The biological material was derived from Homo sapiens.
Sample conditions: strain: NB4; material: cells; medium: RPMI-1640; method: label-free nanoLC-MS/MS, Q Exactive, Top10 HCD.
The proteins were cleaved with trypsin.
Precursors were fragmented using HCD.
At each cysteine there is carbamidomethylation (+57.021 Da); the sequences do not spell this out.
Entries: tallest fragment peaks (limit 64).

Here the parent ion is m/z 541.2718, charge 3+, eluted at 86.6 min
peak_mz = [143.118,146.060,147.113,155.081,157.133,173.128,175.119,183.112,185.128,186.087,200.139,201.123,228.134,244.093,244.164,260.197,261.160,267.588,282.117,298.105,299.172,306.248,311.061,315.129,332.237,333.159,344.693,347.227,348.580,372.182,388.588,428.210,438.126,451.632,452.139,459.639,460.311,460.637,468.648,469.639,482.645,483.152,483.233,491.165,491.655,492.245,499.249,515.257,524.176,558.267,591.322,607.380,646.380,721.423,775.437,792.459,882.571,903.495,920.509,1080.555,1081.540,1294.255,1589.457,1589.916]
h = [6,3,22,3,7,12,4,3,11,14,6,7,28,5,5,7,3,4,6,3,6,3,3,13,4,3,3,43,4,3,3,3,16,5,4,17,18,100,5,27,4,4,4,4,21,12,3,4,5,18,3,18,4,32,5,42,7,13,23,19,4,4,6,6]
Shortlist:
1. [+43.0058]-AIANECQANFISIK - 0.99
Calculated monoisotopic mass: 1620.7930 Da
Ions assigned: y1 = 147.113, y2 = 260.197, y3 = 347.227, y4 = 460.311, y5 = 607.380, y6 = 721.423, y7 = 792.459, y8 = 920.509, y9 = 1080.555, b2 = 228.134, b3 = 299.172, y7-NH3 = 775.437, y8-NH3 = 903.495, a2 = 200.139, internal IA-CO = 157.133, internal IS-CO = 173.128, internal IS-H2O = 183.112, internal IA = 185.128, internal AN = 186.087, internal IS = 201.123, internal NE = 244.093, internal FI = 261.160, internal ANE = 315.129, internal IANE = 428.210